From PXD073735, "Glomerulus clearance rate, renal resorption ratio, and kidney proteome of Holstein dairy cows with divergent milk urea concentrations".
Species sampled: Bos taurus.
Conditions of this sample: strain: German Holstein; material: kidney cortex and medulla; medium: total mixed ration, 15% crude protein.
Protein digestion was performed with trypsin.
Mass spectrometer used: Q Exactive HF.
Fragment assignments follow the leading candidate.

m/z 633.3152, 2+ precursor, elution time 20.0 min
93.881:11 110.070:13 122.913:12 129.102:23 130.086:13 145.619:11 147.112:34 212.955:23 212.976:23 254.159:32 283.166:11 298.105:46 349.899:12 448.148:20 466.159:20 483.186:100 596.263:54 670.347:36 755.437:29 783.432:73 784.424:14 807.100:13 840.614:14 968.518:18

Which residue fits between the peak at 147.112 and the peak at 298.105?
With a residue mass of 150.994, cysteine (C) with trioxidation matches the gap of 150.993.

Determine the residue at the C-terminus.
Lysine, K.

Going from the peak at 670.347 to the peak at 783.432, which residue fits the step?
Here the gap is 113.085, a match for leucine or isoleucine (L/I) with its residue mass of 113.084.

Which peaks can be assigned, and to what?
| m/z | ion |
|---|---|
| 483.186 | y4 |
| 783.432 | b7 |
| 596.263 | y5 |
| 298.105 | y2 |
| 670.347 | b6 |
| 147.112 | y1 |
| 254.159 | b2 |
| 755.437 | a7 |
| 129.102 | y1-H2O |
| 466.159 | y4-NH3 |
| 968.518 | b9 |
| 130.086 | y1-NH3 |

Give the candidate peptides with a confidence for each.
1. RPSETVIGQC[Trioxidation]K (probable)

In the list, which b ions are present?
b2, b6, b7 and b9.

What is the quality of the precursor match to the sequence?
With a calculated m/z of 633.3114, the error comes to +6.1 ppm.

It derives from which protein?
Histidine-rich glycoprotein (BTHRG, Q9BGU1), residues 99 to 109; the same sequence is also encoded elsewhere (other genes: 1).

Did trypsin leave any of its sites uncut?
It has none.